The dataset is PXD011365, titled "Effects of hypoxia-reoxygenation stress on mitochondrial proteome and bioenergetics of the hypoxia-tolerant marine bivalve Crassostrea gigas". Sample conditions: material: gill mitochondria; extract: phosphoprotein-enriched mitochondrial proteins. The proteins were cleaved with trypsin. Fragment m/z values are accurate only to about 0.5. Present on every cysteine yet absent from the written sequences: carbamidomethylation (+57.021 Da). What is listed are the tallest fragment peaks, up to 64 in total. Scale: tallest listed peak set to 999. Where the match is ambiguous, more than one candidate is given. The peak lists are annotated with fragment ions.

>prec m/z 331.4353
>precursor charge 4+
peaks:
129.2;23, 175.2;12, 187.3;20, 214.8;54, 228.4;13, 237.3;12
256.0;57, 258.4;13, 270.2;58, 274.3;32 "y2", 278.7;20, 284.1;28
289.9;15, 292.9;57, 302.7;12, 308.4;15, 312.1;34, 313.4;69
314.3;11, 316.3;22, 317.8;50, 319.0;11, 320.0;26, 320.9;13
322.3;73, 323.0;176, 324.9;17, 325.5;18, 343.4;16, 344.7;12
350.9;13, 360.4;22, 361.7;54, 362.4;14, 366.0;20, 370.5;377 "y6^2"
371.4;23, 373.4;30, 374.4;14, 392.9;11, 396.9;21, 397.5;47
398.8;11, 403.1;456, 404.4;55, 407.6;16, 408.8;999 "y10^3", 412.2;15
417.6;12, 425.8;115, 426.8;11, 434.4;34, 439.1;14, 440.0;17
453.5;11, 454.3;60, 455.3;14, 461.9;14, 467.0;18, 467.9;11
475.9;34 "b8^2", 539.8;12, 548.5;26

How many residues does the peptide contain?
11 amino acid residues.

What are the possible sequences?
VKDLQNDHVVR, secure